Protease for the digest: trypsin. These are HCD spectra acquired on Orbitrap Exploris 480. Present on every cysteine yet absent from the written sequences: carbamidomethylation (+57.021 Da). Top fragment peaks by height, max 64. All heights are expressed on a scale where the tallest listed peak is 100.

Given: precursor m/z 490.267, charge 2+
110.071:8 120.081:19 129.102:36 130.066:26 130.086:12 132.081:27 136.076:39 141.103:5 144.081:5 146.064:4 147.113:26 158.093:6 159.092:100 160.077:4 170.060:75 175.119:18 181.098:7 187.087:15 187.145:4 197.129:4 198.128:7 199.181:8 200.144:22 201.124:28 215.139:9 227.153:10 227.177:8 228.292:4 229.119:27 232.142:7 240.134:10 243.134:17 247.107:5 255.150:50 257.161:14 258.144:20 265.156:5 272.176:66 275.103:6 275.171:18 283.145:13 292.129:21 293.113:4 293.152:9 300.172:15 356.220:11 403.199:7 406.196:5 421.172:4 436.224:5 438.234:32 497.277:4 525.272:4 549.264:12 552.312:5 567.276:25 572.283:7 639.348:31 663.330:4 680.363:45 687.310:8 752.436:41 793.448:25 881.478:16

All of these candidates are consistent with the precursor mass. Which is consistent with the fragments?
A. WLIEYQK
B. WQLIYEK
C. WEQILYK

Option A, WLIEYQK. Matches (b and y ions) = 7 for A, 3 for B and 2 for C.

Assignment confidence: confident
Peak labels: y1-H2O at 129.102, y1-NH3 at 130.086, imm(Y) at 136.076, y1 at 147.113, imm(W) at 159.092, y2-H2O at 257.161, y2-NH3 at 258.144, a2 at 272.176, y2 at 275.171, b2 at 300.172, internal LIE at 356.220, internal IEY at 406.196, internal EYQ at 421.172, y3 at 438.234, y4-H2O at 549.264, y4 at 567.276, y5-NH3 at 663.330, y5 at 680.363, y6 at 793.448